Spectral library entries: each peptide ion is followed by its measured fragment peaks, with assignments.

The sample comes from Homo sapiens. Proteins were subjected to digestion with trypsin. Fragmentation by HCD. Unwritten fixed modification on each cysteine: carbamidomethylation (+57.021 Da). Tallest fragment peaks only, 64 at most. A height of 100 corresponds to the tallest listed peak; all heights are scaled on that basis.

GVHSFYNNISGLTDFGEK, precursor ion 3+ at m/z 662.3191
110.072 35 immonium H
120.081 29 immonium F
129.102 21 a2+
130.087 7 y1-NH3+
136.076 71 immonium Y
147.113 17 y1+
175.119 6
183.113 6
186.124 17
197.129 5
200.139 7
207.113 6 internal-SF-CO
212.067 6
225.099 6 internal-HS
235.109 4 internal-SF
245.078 14
258.146 14 y2-H2O+
260.198 6
273.074 12
276.145 24 b3-H2O+
278.114 5 internal-YN
283.144 5
294.156 14 b3+
332.167 17
333.177 22 y3+
363.179 4 b4-H2O+
375.130 6
380.674 6
381.185 6 b4+
416.265 6
421.176 5
429.184 15
437.694 6
438.704 7
443.184 7
451.694 17 b8-NH3++
460.209 6 b8++
474.214 5
480.246 70 y4+
485.720 6
486.229 4
494.243 5
510.248 18 b5-H2O+
528.259 14 b5+
578.311 5
595.271 21 y5+
618.331 6
691.323 18 b6+
696.319 57 y6+
717.389 5
722.305 5
762.352 4
763.316 4
788.339 5 b7-NH3+
805.358 25 b7+
807.361 5
809.402 17 y7+
866.425 39 y8+
873.427 6
874.401 6
901.399 14 b8-H2O+
902.388 18 b8-NH3+
919.410 57 b8+
953.458 100 y9+
Confidence in the match: 0.99

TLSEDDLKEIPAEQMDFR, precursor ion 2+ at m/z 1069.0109
169.134 3
175.119 8 y1+
185.128 3
187.144 17 a2+
189.087 3 internal-SE-CO
197.129 3 b2-H2O+
201.123 3 internal-LS
215.139 11 b2+
217.082 11 internal-SE
228.134 3
229.118 3 internal-DL
284.161 3 b3-H2O+
298.141 3 internal-PAE
302.171 3 b3+
305.161 4 y2-NH3+
311.172 6
322.187 68 y2+
332.108 6 internal-SED
355.234 2
371.229 4 internal-LKE
413.206 3 b4-H2O+
426.196 3 internal-PAEQ
427.185 3
429.124 4
445.195 3 internal-LSED
447.136 18 internal-SEDD
532.221 3
542.209 5
546.238 2 b5+
560.220 7
568.244 2
583.273 2
625.244 5
643.254 9 b6-H2O+
661.267 8 b6+
662.261 3
672.259 3
696.313 10 y5+
714.360 2
729.342 3
738.330 3
746.358 4 a7+
756.340 5 b7-H2O+
774.353 4 b7+
799.344 2
817.352 4
825.351 3 y6+
896.394 3 y7+
902.447 3 b8+
930.436 4
976.423 5 y8-NH3+
993.445 100 y8+
1013.481 10 b9-H2O+
1031.488 19 b9+
1097.489 3
1106.531 24 y9+
1144.573 13 b10+
1217.567 4 y10-H2O+
1235.571 29 y10+
1363.667 16 y11+
1388.671 7
1476.755 7 y12+
1592.778 3
1707.813 2
Confidence in the match: 0.99

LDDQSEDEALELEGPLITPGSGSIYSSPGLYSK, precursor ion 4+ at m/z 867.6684
136.075 33 immonium Y
155.081 14 internal-GP
183.149 15 internal-PL-CO
211.144 18 internal-PL
215.138 10 internal-IT
234.144 16 y2+
242.112 7 internal-PGS
243.133 24 internal-LE
268.164 18 internal-GPL
299.134 6 internal-PGSG
300.155 9 internal-LEG
324.227 9 internal-PLI
332.686 8 y6++
351.201 8
353.254 9
368.155 14
369.212 12 internal-ITPG
381.248 8 internal-GPLI
386.166 11 internal-PGSGS
397.208 29 y3+
425.275 13 internal-PLIT
454.301 6
469.204 11
472.202 8 b4+
481.240 10
482.297 17
510.291 13 y4+
558.738 8
559.237 10 b5+
567.311 6 y5+
582.284 8
593.328 10
611.337 7
664.364 85 y6+
688.276 11 b6+
741.371 8 y15-H2O++
750.370 46 y15++
751.392 53 y7+
792.408 11
800.894 17 y16++
801.395 19 y16++ isotope
803.294 7
810.431 8
838.428 70 y8+
869.477 10
932.343 12 b8+
962.510 13 y19++
985.366 14 b9-H2O+
991.005 6
1001.492 100 y9+
1003.361 37
1004.377 19
1098.464 9 b10-H2O+
1114.591 9
1116.458 22 b10+
1132.427 6
1201.606 6 y11+
1227.497 13 b11-H2O+
1245.510 39 b11+
1258.620 7 y12+
1358.591 8 b12+
1402.680 6 y14+
1499.734 42 y15+
1600.781 14 y16+
Confidence in the match: 0.99

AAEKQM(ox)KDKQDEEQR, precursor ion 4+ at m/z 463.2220
102.055 18 immonium E
115.086 90 a2+
129.102 67
143.081 43 b2+
173.092 19 internal-AE-CO
175.119 16 y1+
201.087 10 internal-AE
240.135 28
242.961 17
244.133 10
286.153 7 y2-NH3+
303.177 39 y2+
334.700 6
356.954 13
357.186 23
386.203 10 internal-EKQ
393.675 7 y6-H2O++
419.006 7
432.219 33 y3+
445.465 23 y14++++
445.718 7 y14++++ isotope
447.224 14 parent-CH4SO++++
447.476 18 parent-CH4SO++++ isotope
458.219 7
458.970 17 parent-NH3++++
505.592 19
506.260 10
515.916 8
520.577 7
526.921 39 y12+++
536.930 12
542.598 29
543.264 22
548.607 23
552.592 10
558.264 17
558.933 13
561.262 40 y4+
563.932 71
566.613 23
569.935 60 y13+++
572.282 49
572.960 12
581.614 12
587.942 23
588.282 33 y9++
588.793 9
593.616 100 y14+++
596.951 10
629.806 12
676.289 31 y5+
676.818 7
685.328 12
693.839 12
694.331 12
716.839 7
717.331 22
725.835 24 y11++
726.352 14
758.394 12
789.890 18
804.351 23 y6+
1188.937 7
1514.018 6
Confidence in the match: 0.99